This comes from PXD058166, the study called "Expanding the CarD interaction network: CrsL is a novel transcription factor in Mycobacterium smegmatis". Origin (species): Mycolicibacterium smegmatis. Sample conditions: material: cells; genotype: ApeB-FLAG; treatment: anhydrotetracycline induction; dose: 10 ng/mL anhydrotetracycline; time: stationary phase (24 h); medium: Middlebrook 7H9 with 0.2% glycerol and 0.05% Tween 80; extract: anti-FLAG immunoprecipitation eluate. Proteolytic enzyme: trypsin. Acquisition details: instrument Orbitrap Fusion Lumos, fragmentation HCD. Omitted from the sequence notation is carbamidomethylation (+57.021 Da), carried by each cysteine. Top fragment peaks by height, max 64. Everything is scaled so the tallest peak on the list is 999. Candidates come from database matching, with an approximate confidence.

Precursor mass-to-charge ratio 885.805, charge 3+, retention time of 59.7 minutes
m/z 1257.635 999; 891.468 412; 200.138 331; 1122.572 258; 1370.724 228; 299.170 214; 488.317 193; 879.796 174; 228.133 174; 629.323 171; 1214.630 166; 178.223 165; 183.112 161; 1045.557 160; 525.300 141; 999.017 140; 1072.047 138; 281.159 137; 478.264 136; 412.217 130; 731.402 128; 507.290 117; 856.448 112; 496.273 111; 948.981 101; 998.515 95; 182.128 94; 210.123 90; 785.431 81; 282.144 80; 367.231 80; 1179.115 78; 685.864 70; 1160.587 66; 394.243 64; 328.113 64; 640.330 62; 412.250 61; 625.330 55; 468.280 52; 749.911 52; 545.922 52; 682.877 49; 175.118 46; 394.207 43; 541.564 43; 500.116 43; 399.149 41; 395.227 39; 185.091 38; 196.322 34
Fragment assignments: 175.12 -> y1+ +R, 488.32 -> y4+ +ILS, 731.40 -> y6+ +QD, 1045.56 -> y9+ +SQV, 1160.59 -> y10+ +D, 1257.64 -> y11+ +P, 629.32 -> y11++, 1370.72 -> y12+ +L, 685.86 -> y12++, 749.91 -> y13++ +K, 785.43 -> y14++ +A, 891.47 -> y16++ +PD, 948.98 -> y17++ +D, 998.52 -> y18++ +V, 1072.05 -> y19++ +F, 1122.57 -> y20++ +T, 1179.12 -> y21++ +L, 1214.63 -> y22++ +A, 228.13 -> b2+ +QV, 299.17 -> b3+ +A, 412.25 -> b4+ +L, 210.12 -> b2-H2O+, 281.16 -> b3-H2O+, 282.14 -> b3-NH3+, 394.24 -> b4-H2O+, 395.23 -> b4-NH3+, 496.27 -> b5-NH3+, 856.45 -> b8-H2O+, 200.14 -> a2+, 879.80 -> prec-H2O+++, 328.11 -> int DPD, 399.15 -> int DPDA, 412.22 -> int PDAK, 525.30 -> int PDAKL, 999.02 -> y18++ 13C
Sequence: QVALTFVDPDAKLPDSQVQDILSR
How sure: 99%
Competing matches: none
Modified residues: none | Chemical formula: C117H191N31O39 | Calculated monoisotopic mass: 2654.3915 Da | Intensity explained: 82% | Backbone bonds with an ion: 16 of 23 | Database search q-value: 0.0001 | From protein: Integral membrane protein MviN, putative (MSMEG_6929, A0R7I5) | Residues: 765-788 | Protein's organism: Mycolicibacterium smegmatis | Measured neutral mass: 2654.393 Da